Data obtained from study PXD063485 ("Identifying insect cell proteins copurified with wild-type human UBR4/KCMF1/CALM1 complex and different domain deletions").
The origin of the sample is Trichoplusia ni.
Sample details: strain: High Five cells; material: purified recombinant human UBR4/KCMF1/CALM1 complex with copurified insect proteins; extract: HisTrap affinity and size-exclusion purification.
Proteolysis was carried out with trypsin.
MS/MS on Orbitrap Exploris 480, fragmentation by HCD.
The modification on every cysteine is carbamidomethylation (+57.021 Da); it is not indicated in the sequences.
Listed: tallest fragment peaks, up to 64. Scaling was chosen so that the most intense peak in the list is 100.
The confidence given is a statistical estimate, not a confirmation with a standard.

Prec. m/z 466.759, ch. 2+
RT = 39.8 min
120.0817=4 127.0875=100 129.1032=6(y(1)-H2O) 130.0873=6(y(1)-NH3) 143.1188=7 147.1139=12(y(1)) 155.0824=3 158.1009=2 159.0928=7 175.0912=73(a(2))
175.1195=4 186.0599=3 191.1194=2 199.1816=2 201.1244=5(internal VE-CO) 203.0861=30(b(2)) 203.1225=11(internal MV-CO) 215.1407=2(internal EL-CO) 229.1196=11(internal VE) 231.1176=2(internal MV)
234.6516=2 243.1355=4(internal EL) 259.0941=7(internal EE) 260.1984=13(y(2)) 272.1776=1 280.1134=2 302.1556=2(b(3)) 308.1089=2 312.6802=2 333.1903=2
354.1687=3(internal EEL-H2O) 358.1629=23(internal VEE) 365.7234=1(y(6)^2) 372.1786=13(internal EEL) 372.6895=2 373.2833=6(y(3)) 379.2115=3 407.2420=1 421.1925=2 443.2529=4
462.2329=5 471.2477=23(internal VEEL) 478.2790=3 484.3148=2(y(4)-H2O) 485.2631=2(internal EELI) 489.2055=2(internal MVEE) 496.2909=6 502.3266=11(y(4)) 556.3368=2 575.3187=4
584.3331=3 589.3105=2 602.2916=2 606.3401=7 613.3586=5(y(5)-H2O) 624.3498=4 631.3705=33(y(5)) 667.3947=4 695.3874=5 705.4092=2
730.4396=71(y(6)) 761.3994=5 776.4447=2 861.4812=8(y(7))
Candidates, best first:
1. AMVEELIK: 99%
Modifications: none; Bond coverage: 7 of 7; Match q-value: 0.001; Protein's organism: Trichoplusia ni; Observed mass: 931.503 Da